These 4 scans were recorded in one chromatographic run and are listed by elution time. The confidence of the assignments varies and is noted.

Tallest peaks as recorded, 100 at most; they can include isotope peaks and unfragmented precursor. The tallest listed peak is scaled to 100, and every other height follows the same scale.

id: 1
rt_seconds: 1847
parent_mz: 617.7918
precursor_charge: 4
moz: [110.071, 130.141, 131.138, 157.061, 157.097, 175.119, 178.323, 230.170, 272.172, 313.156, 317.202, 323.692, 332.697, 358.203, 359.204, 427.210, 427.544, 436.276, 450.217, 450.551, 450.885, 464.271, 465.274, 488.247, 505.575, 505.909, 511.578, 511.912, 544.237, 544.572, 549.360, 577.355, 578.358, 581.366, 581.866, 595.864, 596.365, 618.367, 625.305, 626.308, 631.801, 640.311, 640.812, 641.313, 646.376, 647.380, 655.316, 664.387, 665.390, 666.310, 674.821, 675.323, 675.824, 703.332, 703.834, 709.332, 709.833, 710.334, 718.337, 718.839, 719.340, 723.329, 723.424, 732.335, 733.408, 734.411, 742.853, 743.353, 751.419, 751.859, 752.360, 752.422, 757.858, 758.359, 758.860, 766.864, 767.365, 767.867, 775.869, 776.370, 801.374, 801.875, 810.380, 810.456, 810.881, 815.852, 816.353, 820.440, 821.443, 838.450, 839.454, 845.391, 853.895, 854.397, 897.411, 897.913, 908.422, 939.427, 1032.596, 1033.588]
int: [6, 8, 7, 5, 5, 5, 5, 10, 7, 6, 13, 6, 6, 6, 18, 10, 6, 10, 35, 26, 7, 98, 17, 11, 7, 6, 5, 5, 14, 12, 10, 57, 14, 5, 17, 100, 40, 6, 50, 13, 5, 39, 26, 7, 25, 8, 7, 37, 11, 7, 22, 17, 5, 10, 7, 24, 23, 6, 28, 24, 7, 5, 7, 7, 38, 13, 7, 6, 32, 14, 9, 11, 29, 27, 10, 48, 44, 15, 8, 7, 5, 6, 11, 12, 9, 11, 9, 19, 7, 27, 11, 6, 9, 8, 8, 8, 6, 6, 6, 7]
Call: [+229.1629]-SFISSSPSS[+79.9663]PSRAQDHESPR
Estimated probability: 0.90
Other candidates: [+229.1629]-SFISSSPS[+79.9663]SPSRAQDHESPR - 0.05
Mass error: +2.0 ppm
Intensity explained: 66%
Peak annotations under the best match: y1 = 175.12 | y2 = 272.17 | y3 = 359.20 | y4 = 488.25 | y5 = 625.31 | y5 2+ = 313.16 | y8 = 939.43 | y11 2+ = 640.31 | y11 3+ = 427.21 | y14 2+ = 815.85 | y14 3+ = 544.24 | b1 = 317.20 | b2 = 464.27 | b3 = 577.36 | b4 = 664.39 | b5 = 751.42 | b6 = 838.45 | y11-NH3 2+ = 631.80 | y12-H3PO4 2+ = 674.82 | y13-H3PO4 2+ = 718.34 | y14-H3PO4 2+ = 766.86 | y15-H3PO4 2+ = 810.38 | y16-H3PO4 2+ = 853.90 | y17-H3PO4 2+ = 897.41 | b4-H2O = 646.38 | b5-H2O = 733.41 | b6-H2O = 820.44 | a2 = 436.28 | a3 = 549.36 | a5 = 723.42 | a6 = 810.46 | PSRAQD internal = 655.32 | immonium H = 110.07 | tag ion = 230.17 | reporter ion = 130.14 | reporter ion = 131.14 | y11 3+ iso1 = 427.54 | b2 iso1 = 465.27 | y14 3+ iso1 = 544.57 | b3 iso1 = 578.36 | y5 iso1 = 626.31 | y11 2+ iso1 = 640.81 | y11 2+ iso2 = 641.31 | b4-H2O iso1 = 647.38 | b4 iso1 = 665.39 | y12-H3PO4 2+ iso1 = 675.32 | y12-H3PO4 2+ iso2 = 675.82 | y13-H3PO4 2+ iso1 = 718.84 | y13-H3PO4 2+ iso2 = 719.34 | b5-H2O iso1 = 734.41 | b5 iso1 = 752.42 | y14-H3PO4 2+ iso1 = 767.37 | y14-H3PO4 2+ iso2 = 767.87 | y15-H3PO4 2+ iso1 = 810.88 | y14 2+ iso1 = 816.35 | b6-H2O iso1 = 821.44 | b6 iso1 = 839.45 | y16-H3PO4 2+ iso1 = 854.40 | y17-H3PO4 2+ iso1 = 897.91

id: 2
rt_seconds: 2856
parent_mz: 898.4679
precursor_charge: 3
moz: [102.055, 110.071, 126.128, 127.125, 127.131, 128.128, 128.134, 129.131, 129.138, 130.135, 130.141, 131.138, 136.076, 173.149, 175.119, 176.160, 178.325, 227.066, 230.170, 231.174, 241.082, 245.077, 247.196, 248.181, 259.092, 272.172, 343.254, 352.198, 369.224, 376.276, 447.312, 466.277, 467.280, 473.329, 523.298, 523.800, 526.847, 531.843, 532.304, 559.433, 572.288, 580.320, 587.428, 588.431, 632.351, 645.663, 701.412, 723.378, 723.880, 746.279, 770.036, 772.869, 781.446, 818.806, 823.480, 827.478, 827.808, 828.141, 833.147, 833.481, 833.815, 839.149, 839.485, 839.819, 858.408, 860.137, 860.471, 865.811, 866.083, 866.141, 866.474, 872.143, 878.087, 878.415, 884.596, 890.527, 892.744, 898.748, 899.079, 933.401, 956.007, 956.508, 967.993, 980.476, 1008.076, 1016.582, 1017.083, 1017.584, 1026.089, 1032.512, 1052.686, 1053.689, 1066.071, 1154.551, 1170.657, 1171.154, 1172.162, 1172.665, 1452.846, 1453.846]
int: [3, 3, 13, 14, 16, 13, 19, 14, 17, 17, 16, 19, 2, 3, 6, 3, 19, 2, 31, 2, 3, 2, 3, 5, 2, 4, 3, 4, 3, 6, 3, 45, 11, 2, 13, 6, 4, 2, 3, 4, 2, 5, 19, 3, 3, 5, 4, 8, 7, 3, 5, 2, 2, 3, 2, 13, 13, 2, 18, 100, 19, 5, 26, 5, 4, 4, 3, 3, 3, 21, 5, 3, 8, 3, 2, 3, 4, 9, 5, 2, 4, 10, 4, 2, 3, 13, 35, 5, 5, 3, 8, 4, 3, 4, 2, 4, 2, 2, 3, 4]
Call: [+229.1629]-K[+229.1629]PLSVS[+79.9663]PSTDGLRSPS[+79.9663]PPPR
Estimated probability: 0.80
Other candidates: [+229.1629]-K[+229.1629]PLSVS[+79.9663]PSTDGLRS[+79.9663]PSPPPR - 0.10
Peak annotations under the best match: y1 = 175.12 | y2 = 272.17 | y3 = 369.22 | y4 = 466.28 | y10 2+ = 572.29 | b1 = 587.43 | b4 = 884.60 | y3-NH3 = 352.20 | y6-H3PO4 = 632.35 | y10-H3PO4 2+ = 523.30 | y14-H3PO4 2+ = 723.38 | b6-H3PO4 = 1052.69 | b6-H3PO4 2+ = 526.85 | b10-H3PO4 = 1452.85 | a1 = 559.43 | p-H3PO4 3+ = 865.81 | tag ion = 230.17 | reporter ion = 126.13 | reporter ion = 127.13 | reporter ion = 127.13 | reporter ion = 128.13 | reporter ion = 128.13 | reporter ion = 129.13 | reporter ion = 129.14 | reporter ion = 130.14 | reporter ion = 130.14 | reporter ion = 131.14 | tag ion iso1 = 231.17 | y4 iso1 = 467.28 | y10-H3PO4 2+ iso1 = 523.80 | b1 iso1 = 588.43 | y14-H3PO4 2+ iso1 = 723.88 | b6-H3PO4 iso1 = 1053.69 | b10-H3PO4 iso1 = 1453.85

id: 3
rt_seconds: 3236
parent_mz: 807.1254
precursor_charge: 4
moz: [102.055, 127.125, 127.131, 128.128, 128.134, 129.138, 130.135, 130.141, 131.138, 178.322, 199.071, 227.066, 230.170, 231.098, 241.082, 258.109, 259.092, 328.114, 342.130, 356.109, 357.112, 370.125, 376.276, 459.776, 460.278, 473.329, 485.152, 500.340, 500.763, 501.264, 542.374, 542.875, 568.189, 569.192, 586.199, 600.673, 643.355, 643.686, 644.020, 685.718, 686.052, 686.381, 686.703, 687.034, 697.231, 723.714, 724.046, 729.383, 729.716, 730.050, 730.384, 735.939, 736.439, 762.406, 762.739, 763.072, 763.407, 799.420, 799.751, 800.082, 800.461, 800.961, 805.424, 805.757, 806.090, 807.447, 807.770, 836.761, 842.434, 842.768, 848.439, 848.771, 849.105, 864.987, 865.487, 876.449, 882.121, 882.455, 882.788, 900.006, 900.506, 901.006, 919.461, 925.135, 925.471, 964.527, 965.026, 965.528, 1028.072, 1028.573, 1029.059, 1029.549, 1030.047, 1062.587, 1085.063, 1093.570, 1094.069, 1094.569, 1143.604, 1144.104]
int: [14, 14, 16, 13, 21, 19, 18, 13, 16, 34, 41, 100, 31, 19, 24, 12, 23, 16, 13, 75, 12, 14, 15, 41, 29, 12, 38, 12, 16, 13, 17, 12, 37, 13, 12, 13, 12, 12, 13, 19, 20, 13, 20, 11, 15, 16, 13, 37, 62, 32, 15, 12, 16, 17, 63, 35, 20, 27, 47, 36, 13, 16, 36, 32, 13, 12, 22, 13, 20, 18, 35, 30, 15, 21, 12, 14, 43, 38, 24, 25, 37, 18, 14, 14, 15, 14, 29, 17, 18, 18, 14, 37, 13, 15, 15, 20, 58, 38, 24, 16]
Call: [+42.0106]-S[+79.9663]DEETEQVEEEAQEEEEK[+229.1629]PRPK[+229.1629]
Estimated probability: 0.99
Mass error: +2.3 ppm
Intensity explained: 39%
From protein: Isoform B4e17 of Troponin T, fast skeletal muscle (Tnnt3, Q9QZ47-12)
Location: 2-23
Organism: Mus musculus
Peak annotations: y1 = 376.28 | y2 = 473.33 | y5 2+ = 542.37 | y8 2+ = 735.94 | y9 2+ = 800.46 | y11 2+ = 900.01 | y12 2+ = 964.53 | y12 3+ = 643.36 | y13 2+ = 1029.06 | y14 2+ = 1093.57 | y14 3+ = 729.38 | y15 3+ = 762.41 | y14-NH3 2+ = 1085.06 | b2-H3PO4 = 227.07 | b3-H3PO4 = 356.11 | b4-H3PO4 = 485.15 | b5-H3PO4 = 586.20 | immonium E = 102.06 | tag ion = 230.17 | reporter ion = 127.13 | reporter ion = 127.13 | reporter ion = 128.13 | reporter ion = 128.13 | reporter ion = 129.14 | reporter ion = 130.14 | reporter ion = 130.14 | reporter ion = 131.14 | b3-H3PO4 iso1 = 357.11 | y5 2+ iso1 = 542.88 | y12 3+ iso1 = 643.69 | y12 3+ iso2 = 644.02 | y14 3+ iso1 = 729.72 | y14 3+ iso2 = 730.05 | y14 3+ iso3 = 730.38 | y8 2+ iso1 = 736.44 | y9 2+ iso1 = 800.96 | y11 2+ iso1 = 900.51 | y11 2+ iso2 = 901.01 | y12 2+ iso1 = 965.03 | y12 2+ iso2 = 965.53

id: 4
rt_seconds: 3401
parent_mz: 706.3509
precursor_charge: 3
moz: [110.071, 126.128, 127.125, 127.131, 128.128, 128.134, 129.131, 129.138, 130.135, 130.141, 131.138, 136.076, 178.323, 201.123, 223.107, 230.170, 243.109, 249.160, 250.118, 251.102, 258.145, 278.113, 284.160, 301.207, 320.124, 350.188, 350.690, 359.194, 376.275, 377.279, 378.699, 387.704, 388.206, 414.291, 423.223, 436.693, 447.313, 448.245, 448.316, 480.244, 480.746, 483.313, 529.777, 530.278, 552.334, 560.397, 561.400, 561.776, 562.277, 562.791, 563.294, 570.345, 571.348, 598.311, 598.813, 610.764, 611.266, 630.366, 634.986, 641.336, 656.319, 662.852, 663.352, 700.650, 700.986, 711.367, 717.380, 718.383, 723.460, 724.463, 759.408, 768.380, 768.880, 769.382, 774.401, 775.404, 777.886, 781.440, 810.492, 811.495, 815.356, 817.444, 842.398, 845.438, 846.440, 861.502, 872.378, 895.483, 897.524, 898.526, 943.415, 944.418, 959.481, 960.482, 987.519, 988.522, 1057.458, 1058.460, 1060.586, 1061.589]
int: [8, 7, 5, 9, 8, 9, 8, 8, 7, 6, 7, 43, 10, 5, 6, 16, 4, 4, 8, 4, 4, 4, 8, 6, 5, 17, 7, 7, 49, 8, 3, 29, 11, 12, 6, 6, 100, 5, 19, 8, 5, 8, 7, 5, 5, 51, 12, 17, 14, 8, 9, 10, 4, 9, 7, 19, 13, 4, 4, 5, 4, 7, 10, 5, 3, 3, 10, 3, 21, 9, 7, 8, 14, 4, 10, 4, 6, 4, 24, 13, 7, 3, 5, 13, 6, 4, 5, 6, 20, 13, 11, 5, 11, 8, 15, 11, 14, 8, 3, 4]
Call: [+229.1629]-ALS[+79.9663]SM[+15.9949]GANYSSYLAK[+229.1629]
Estimated probability: 0.90
Other candidates: [+229.1629]-ALSS[+79.9663]M[+15.9949]GANYSSYLAK[+229.1629] - 0.10
Mass error: -0.4 ppm
Intensity explained: 64%
From protein: Troponin T, fast skeletal muscle (Tnnt3, Q9QZ47)
Location: 160-174
Organism: Mus musculus
Peak annotations under the best match: y1 = 376.28 | y2 = 447.31 | y3 = 560.40 | y4 = 723.46 | y5 = 810.49 | y6 = 897.52 | y7 = 1060.59 | y12 2+ = 768.88 | b1 = 301.21 | b2 = 414.29 | b5 = 815.36 | b6 = 872.38 | b7 = 943.42 | b8 = 1057.46 | b3-H3PO4 = 483.31 | b4-H3PO4 = 570.35 | b5-H3PO4 = 717.38 | b6-H3PO4 = 774.40 | b7-H3PO4 = 845.44 | b8-H3PO4 = 959.48 | YS-CO internal = 223.11 | GAN internal = 243.11 | NY-CO internal = 250.12 | YS internal = 251.10 | NY internal = 278.11 | immonium Y = 136.08 | tag ion = 230.17 | reporter ion = 126.13 | reporter ion = 127.13 | reporter ion = 127.13 | reporter ion = 128.13 | reporter ion = 128.13 | reporter ion = 129.13 | reporter ion = 129.14 | reporter ion = 130.14 | reporter ion = 130.14 | reporter ion = 131.14 | y1 iso1 = 377.28 | y2 iso1 = 448.32 | y3 iso1 = 561.40 | b4-H3PO4 iso1 = 571.35 | b5-H3PO4 iso1 = 718.38 | y4 iso1 = 724.46 | y12 2+ iso1 = 769.38 | b6-H3PO4 iso1 = 775.40 | y5 iso1 = 811.50 | b7-H3PO4 iso1 = 846.44 | y6 iso1 = 898.53 | b7 iso1 = 944.42 | b8-H3PO4 iso1 = 960.48 | b8 iso1 = 1058.46 | y7 iso1 = 1061.59

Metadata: Species of origin: Mus musculus. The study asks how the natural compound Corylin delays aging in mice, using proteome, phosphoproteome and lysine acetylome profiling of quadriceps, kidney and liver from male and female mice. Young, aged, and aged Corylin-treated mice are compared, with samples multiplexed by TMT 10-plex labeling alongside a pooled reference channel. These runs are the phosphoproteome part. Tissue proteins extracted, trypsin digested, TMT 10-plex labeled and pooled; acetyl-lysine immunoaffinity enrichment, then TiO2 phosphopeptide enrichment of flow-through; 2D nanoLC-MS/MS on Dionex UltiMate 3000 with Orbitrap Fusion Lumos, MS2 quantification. Conditions of this sample: strain: C57BL/6J; material: quadriceps muscle; extract: TiO2 phosphopeptide enrichment (acetyl-lysine flow-through); sex: male; mixed groups: young, aged, aged + Corylin, pooled reference. Proteolysis was carried out with trypsin. Mass spectrometer: Orbitrap Fusion Lumos.